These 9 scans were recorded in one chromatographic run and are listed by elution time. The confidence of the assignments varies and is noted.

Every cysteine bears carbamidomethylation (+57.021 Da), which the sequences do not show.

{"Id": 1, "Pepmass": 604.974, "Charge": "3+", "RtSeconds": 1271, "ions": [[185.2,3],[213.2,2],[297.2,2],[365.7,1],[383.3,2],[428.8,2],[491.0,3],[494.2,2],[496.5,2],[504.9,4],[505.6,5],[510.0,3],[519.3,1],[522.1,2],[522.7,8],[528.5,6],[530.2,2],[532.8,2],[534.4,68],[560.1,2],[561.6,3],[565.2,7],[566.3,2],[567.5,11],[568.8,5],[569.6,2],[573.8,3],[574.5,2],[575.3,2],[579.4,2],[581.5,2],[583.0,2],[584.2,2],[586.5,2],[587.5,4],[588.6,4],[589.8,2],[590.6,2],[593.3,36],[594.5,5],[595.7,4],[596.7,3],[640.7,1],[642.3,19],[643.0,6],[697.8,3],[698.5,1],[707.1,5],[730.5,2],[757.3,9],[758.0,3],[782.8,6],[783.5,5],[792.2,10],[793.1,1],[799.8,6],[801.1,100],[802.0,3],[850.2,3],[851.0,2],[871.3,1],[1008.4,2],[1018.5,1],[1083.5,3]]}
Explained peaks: 593.3 is y5, 730.5 is y6, 510.0 is y8(2+), 573.8 is y9(2+), 642.3 is y10(2+), 801.1 is y13(2+), 534.4 is y13(3+), 567.5 is y14(3+), 1083.5 is b9, 185.2 is a2, 757.3 is y12(2+) or b13-H2O(2+), 792.2 is y13-H2O(2+) or y13-NH3(2+), 594.5 is y5 M+1
Leading candidate: LVSTEHQCQHPLTTR[Label:13C(6)]
Conf.: 0.99
Next best: none
Elemental formula: C69[13C]6H123N25O25S
Cleavages seen: 7 of 14

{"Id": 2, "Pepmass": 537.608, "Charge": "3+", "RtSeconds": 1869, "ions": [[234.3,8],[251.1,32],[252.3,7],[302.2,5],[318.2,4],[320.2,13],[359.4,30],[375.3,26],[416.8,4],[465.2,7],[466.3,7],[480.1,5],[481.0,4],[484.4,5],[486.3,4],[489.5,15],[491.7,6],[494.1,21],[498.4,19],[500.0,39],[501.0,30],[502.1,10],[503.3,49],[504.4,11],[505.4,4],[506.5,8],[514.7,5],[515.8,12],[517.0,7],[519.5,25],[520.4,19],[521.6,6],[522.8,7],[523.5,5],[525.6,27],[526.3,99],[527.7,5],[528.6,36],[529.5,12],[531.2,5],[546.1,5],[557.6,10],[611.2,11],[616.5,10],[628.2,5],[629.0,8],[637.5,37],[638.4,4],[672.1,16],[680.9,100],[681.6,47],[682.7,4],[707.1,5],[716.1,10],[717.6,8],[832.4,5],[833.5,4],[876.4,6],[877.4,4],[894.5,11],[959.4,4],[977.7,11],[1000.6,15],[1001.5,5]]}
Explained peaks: 318.2 is y2, 375.3 is y3, 503.3 is y4, 616.5 is y5, 717.6 is y6, 359.4 is y6(2+), 832.4 is y7, 416.8 is y7(2+), 1000.6 is y9, 557.6 is y10(2+), 637.5 is y11(2+), 680.9 is y12(2+), 500.0 is y13(3+), 251.1 is b2, 611.2 is b5, 894.5 is b8, 498.4 is b9(2+), 716.1 is b13(2+), 486.3 is y4-NH3, 672.1 is y12-H2O(2+), 320.2 is b3-H2O, 876.4 is b8-H2O, 489.5 is b9-H2O(2+), 504.4 is y4 M+1, 1001.5 is y9 M+1
Leading candidate: LHSCLPADTLQGHR[Label:13C(6)]
Conf.: 0.99
Next best: none
Elemental formula: C61[13C]6H109N23O21S
Cleavages seen: 12 of 13

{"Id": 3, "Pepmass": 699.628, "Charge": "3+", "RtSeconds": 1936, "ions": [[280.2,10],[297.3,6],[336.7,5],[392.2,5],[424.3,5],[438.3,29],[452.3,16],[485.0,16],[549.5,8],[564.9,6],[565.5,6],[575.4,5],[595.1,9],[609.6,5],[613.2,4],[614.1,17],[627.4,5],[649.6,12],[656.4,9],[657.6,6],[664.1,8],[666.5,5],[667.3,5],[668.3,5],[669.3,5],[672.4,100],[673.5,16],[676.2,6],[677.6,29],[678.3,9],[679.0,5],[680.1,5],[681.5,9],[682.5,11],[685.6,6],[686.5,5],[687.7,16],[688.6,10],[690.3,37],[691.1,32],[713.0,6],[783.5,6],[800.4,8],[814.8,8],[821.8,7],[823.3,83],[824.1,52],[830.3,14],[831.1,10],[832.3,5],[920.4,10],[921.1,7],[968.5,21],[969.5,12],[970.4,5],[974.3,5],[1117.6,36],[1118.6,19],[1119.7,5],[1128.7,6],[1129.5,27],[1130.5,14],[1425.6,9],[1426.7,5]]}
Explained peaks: 438.3 is y3, 575.4 is y4, 672.4 is y5, 336.7 is y5(2+), 800.4 is y6, 968.5 is y8, 485.0 is y8(2+), 564.9 is y9(2+), 823.3 is y13(2+), 595.1 is y14(3+), 920.4 is y15(2+), 452.3 is b4, 1129.5 is b9, 649.6 is b11(2+), 1425.6 is b12, 830.3 is b14(2+), 783.5 is y6-NH3, 424.3 is a4, 549.5 is b5 or y13(3+), 614.1 is b10(2+) or y15(3+), 673.5 is y5 M+1, 1130.5 is b9 M+1, 1426.7 is b12 M+1
Leading candidate: AWGHPCEMCPAQPHPCR[Label:13C(6)]
Conf.: 0.99
Next best: none
Elemental formula: C81[13C]6H127N29O24S4
Cleavages seen: 9 of 16
Protein's organism: Mus musculus

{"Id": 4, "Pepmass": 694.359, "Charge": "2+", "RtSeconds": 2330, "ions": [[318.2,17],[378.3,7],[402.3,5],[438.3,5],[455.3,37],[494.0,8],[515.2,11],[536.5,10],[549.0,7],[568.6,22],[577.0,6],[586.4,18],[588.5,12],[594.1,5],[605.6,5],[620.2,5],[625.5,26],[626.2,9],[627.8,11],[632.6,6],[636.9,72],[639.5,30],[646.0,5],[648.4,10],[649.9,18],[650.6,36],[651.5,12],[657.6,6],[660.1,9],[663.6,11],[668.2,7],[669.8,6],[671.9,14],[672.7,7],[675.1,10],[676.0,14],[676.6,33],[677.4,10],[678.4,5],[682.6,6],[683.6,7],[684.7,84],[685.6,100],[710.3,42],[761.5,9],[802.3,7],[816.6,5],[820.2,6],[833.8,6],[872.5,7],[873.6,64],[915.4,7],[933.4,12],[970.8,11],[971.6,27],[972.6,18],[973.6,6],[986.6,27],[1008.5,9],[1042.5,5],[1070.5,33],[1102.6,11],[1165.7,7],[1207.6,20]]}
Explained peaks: 318.2 is y2, 455.3 is y3, 568.6 is y4, 639.5 is y5, 710.3 is y6, 873.6 is y7, 986.6 is y8, 494.0 is y8(2+), 586.4 is y10(2+), 636.9 is y11(2+), 402.3 is b4, 515.2 is b5, 933.4 is b9, 1070.5 is b10, 1207.6 is b11, 438.3 is y3-NH3, 802.3 is b8-H2O, 1042.5 is a10, 685.6 is precursor-H2O(2+)
Leading candidate: DTGQLYAALHHR[Label:13C(6)]
Conf.: 0.99
Next best: none
Elemental formula: C54[13C]6H92N20O18
Cleavages seen: 10 of 11
Protein's organism: Mus musculus

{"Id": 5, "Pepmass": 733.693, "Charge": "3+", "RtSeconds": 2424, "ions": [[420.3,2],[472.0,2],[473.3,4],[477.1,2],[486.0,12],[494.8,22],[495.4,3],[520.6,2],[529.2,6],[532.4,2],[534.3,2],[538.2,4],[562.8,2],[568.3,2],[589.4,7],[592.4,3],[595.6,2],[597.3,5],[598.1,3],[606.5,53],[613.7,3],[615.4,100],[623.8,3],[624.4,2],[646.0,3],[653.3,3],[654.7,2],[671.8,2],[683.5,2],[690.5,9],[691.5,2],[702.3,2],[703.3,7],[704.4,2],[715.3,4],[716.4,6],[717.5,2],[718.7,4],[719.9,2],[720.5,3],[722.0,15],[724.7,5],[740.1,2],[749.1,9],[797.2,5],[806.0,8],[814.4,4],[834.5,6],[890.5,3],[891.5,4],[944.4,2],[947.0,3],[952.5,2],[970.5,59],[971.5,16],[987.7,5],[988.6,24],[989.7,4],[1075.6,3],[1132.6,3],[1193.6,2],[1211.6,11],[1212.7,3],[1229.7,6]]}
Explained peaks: 532.4 is y5, 589.4 is y6, 720.5 is y7, 891.5 is y9, 988.6 is y10, 494.8 is y10(2+), 1075.6 is y11, 1132.6 is y12, 1229.7 is y13, 615.4 is y13(2+), 749.1 is y16(2+), 890.5 is y19(2+), 987.7 is y21(2+), 420.3 is b5, 970.5 is b11, 486.0 is b11(2+), 534.3 is b12(2+), 1211.6 is b14, 606.5 is b14(2+), 806.0 is b18(2+), 947.0 is b21(2+), 952.5 is b11-H2O, 989.7 is y10 M+1, 1212.7 is b14 M+1
Leading candidate: GPAGHPGEPGLPGSPGNMGPQGPK[Label:13C(6)]
Conf.: 0.99
Next best: none
Elemental formula: C88[13C]6H145N29O30S
Cleavages seen: 12 of 23
Protein's organism: Mus musculus

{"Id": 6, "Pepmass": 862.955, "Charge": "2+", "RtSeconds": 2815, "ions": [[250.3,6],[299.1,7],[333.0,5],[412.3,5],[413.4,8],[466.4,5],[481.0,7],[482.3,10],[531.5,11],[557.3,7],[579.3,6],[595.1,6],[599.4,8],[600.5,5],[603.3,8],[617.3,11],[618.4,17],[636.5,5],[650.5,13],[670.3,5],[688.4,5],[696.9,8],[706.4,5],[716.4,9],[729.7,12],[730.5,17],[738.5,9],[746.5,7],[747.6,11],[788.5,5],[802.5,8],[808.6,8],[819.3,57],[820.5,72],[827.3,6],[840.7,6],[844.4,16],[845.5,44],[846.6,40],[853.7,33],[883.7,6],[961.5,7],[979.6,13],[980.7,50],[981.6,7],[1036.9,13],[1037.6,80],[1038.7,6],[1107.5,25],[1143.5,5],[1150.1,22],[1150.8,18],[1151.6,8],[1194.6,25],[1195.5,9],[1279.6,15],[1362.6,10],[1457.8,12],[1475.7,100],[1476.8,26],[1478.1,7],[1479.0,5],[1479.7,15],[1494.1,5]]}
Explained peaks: 250.3 is y2, 531.5 is y5, 618.4 is y6, 746.5 is y7, 883.7 is y8, 980.7 is y9, 1037.6 is y10, 1150.8 is y11, 1279.6 is y12, 696.9 is y13(2+), 747.6 is y14(2+), 333.0 is b3, 688.4 is b6, 979.6 is b9, 1107.5 is b10, 1194.6 is b11, 1362.6 is b13, 1475.7 is b14, 557.3 is b5-H2O, 670.3 is b6-H2O, 961.5 is b9-H2O, 1457.8 is b14-H2O, 738.5 is b14(2+) or y14-H2O(2+), 853.7 is precursor-H2O(2+), 981.6 is y9 M+1, 1038.7 is y10 M+1, 1151.6 is y11 M+1, 1195.5 is b11 M+1, 1476.8 is b14 M+1
Leading candidate: ACTLELGPHQSPALPK[Label:13C(6)]
Conf.: 0.99
Next best: none
Elemental formula: C69[13C]6H123N21O23S
Cleavages seen: 12 of 15
Protein's organism: Mus musculus

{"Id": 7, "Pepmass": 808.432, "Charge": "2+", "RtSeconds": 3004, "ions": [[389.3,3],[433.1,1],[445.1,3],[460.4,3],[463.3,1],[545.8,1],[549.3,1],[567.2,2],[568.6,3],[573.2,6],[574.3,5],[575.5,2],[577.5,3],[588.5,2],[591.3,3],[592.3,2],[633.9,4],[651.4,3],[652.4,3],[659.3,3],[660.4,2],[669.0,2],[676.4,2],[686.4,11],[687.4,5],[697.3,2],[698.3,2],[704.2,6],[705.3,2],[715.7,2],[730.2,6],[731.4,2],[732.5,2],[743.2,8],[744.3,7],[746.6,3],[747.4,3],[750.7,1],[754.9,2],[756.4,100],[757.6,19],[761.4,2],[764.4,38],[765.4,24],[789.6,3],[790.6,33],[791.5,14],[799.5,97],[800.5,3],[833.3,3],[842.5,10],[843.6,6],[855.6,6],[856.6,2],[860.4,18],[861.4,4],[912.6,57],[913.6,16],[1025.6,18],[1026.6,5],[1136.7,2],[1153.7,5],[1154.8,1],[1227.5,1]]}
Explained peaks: 389.3 is y3, 460.4 is y4, 659.3 is y6, 756.4 is y7, 855.6 is y8, 912.6 is y9, 1025.6 is y10, 1153.7 is y11, 577.5 is y11(2+), 633.9 is y12(2+), 591.3 is b5, 704.2 is b6, 860.4 is b8, 573.2 is b5-H2O, 686.4 is b6-H2O, 743.2 is b7-H2O, 842.5 is b8-H2O, 799.5 is precursor-H2O(2+), 592.3 is b5 M+1, 705.3 is b6 M+1, 757.6 is y7 M+1, 843.6 is b8-H2O M+1, 856.6 is y8 M+1, 861.4 is b8 M+1, 913.6 is y9 M+1, 1026.6 is y10 M+1, 1154.8 is y11 M+1
Leading candidate: EGYLQIGVPAQAAHR[Label:13C(6)]
Conf.: 0.99
Next best: none
Elemental formula: C65[13C]6H112N22O21
Cleavages seen: 9 of 14
Protein's organism: Mus musculus

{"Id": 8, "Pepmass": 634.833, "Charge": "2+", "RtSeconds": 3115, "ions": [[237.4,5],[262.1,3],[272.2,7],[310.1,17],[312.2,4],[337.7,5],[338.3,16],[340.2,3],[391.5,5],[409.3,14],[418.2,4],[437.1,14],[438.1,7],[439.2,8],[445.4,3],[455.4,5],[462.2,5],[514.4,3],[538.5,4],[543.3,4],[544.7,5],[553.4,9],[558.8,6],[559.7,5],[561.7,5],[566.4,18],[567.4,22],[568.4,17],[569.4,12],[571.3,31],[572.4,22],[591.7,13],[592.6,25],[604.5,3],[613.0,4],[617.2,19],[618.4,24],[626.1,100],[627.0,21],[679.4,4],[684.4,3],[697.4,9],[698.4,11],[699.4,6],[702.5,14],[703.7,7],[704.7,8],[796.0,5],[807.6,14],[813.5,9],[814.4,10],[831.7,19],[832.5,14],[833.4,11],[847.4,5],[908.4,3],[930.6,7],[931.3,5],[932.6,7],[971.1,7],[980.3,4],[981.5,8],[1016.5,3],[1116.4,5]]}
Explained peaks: nothing assigned
Leading candidate: unknown

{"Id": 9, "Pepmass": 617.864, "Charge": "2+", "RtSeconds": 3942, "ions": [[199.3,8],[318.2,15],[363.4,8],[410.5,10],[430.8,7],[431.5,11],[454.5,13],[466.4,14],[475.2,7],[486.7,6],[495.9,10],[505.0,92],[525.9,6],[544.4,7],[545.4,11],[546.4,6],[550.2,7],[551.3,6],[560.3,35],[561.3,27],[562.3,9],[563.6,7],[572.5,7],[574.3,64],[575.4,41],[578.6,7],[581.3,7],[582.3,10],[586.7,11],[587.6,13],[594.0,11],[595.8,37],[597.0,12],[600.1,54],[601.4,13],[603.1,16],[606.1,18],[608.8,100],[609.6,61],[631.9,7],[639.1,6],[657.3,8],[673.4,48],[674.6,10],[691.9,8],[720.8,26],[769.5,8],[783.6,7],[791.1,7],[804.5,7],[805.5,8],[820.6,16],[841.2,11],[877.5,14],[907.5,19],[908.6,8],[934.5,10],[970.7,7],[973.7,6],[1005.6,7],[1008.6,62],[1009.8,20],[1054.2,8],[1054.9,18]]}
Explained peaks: 318.2 is y2, 560.3 is y4, 673.4 is y5, 820.6 is y6, 907.5 is y7, 454.5 is y7(2+), 1008.6 is y8, 505.0 is y8(2+), 804.5 is b7, 495.9 is y8-H2O(2+), 544.4 is b5-H2O, 199.3 is a2, 608.8 is precursor-H2O(2+), 674.6 is y5 M+1, 908.6 is y7 M+1, 1009.8 is y8 M+1
Leading candidate: LITSFLELHR[Label:13C(6)]
Conf.: 0.99
Next best: none
Elemental formula: C51[13C]6H93N15O15
Cleavages seen: 7 of 9
Protein's organism: Mus musculus

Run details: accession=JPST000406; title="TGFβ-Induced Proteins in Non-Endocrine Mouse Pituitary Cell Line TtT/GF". The sample was obtained from Mus musculus. Recorded for this sample: strain: TtT/GF; material: cultured cells; silac mix: vehicle (light) and TGFβ (heavy); fraction: fraction 16. Proteins were subjected to digestion with trypsin. The spectra were recorded on LTQ Orbitrap. Fragment tolerance: 0.5 m/z.